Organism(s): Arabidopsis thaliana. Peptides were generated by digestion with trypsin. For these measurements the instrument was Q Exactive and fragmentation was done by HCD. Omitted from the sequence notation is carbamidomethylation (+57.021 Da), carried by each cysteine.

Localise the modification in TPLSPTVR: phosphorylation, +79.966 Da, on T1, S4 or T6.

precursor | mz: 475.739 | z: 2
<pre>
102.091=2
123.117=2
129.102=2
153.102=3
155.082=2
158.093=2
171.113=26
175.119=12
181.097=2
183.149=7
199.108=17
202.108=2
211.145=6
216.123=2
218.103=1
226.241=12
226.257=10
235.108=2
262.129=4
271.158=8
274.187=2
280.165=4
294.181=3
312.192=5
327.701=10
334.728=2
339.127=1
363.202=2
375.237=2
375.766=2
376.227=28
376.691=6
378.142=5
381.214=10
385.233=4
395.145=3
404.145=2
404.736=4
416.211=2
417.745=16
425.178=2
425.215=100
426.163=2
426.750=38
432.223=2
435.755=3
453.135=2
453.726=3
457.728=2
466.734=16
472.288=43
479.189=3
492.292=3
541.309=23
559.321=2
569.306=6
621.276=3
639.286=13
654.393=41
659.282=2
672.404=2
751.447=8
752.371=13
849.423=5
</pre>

TPLS(ph)PTVR, with S4 as the site. On the basis of y3 at 375.237, y4 at 472.288 and b4 at 479.189, the site that fits is S4, not T6. Putting the modification on S4 matches b2 at 199.108, y7++ at 425.215 and y6 at 752.371; putting it on T1 does not.

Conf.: 99%
Ion assignments:
- y1-NH3, 158.09
- a2, 171.11
- y1, 175.12
- b2-H2O, 181.10
- internal PL-CO, 183.15
- b2, 199.11
- internal PL, 211.15
- y5-H3PO4++, 271.16
- y2, 274.19
- b3-H2O, 294.18
- b3, 312.19
- y6-H3PO4++, 327.70
- y3, 375.24
- y7-H3PO4++, 376.23
- y6++, 376.69
- internal PLS(ph), 378.14
- b4-H3PO4, 381.21
- y7-H2O++, 416.21
- y7++, 425.22
- prec-H3PO4++, 426.75
- prec-H2O++, 466.73
- y4, 472.29
- b4, 479.19
- y5-H3PO4, 541.31
- y5-H2O, 621.28
- y5, 639.29
- y6-H3PO4, 654.39
- b6-H2O, 659.28
- y7-H3PO4, 751.45
- y6, 752.37
- y7, 849.42